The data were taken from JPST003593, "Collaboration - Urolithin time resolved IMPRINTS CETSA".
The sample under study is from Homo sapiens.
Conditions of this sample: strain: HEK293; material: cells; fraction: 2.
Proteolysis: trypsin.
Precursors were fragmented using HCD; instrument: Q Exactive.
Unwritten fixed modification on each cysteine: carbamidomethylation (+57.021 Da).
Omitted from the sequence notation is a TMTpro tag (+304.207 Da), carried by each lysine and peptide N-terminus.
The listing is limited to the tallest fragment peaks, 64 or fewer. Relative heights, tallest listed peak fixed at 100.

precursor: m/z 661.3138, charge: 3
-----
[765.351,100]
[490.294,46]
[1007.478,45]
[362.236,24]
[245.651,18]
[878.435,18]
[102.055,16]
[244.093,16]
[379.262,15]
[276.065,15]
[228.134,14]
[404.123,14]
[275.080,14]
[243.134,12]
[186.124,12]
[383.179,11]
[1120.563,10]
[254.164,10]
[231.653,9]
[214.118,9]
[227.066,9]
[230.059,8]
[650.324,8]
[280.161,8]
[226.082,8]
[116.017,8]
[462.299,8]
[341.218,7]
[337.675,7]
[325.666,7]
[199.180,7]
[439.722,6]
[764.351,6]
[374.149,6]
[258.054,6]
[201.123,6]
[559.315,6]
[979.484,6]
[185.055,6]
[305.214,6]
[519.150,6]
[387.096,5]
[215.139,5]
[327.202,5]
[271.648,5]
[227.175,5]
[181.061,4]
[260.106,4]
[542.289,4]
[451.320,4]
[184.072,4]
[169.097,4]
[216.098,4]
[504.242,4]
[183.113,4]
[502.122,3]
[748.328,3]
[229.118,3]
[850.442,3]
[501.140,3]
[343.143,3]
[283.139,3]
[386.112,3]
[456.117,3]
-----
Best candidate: GQCDLELINVCNEN - 99%
Modifications: only the fixed ones
Elemental formula: C74[13C]7H133N21[15N]2O30S2
Calculated monoisotopic mass: 1980.9206 Da
Precursor mass error: -0.5 ppm
Matched intensity: 68%
Backbone bonds with an ion: 7 of 13
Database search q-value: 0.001
Protein match: Clathrin heavy chain 1 (CLTC, Q00610)
Protein positions: 924-937
Precursor neutral mass: 1980.920 Da
Specificity: one end was not made by the enzyme
Order not shown by the fragments: I8-N14
Assigned peaks:
-----
[765.351,100] b4
[490.294,46] b2
[1007.478,45] b6
[362.236,24] b1
[245.651,18] ?
[878.435,18] b5
[102.055,16] imm. E
[244.093,16] y2-H2O
[379.262,15] ?
[276.065,15] int(CD)
[228.134,14] int(IN)
[404.123,14] int(QCD)
[275.080,14] int(CN)
[243.134,12] int(LE)
[186.124,12] int(NV-CO)
[383.179,11] ?
[1120.563,10] b7
[254.164,10] ?
[231.653,9] ?
[214.118,9] int(NV)
[227.066,9] ?
[230.059,8] ?
[650.324,8] b3
[280.161,8] ?
[226.082,8] ?
[116.017,8] ?
[462.299,8] a2
[341.218,7] int(LIN)
[337.675,7] ?
[325.666,7] ?
[199.180,7] int(LI-CO)
[439.722,6] ?
[764.351,6] ?
[374.149,6] int(NVC)
[258.054,6] ?
[201.123,6] int(DL-CO)
[559.315,6] ?
[979.484,6] a6
[185.055,6] ?
[305.214,6] whole tag
[519.150,6] y4-NH3
[387.096,5] ?
[215.139,5] int(LE-CO)
[327.202,5] int(INV)
[271.648,5] ?
[227.175,5] int(LI)
[181.061,4] ?
[260.106,4] int(VC)
[542.289,4] ?
[451.320,4] ?
[184.072,4] ?
[169.097,4] ?
[216.098,4] ?
[504.242,4] ?
[183.113,4] ?
[502.122,3] ?
[748.328,3] b4-NH3
[229.118,3] int(DL)
[850.442,3] a5
[501.140,3] ?
[343.143,3] ?
[283.139,3] ?
[386.112,3] ?
[456.117,3] ?
-----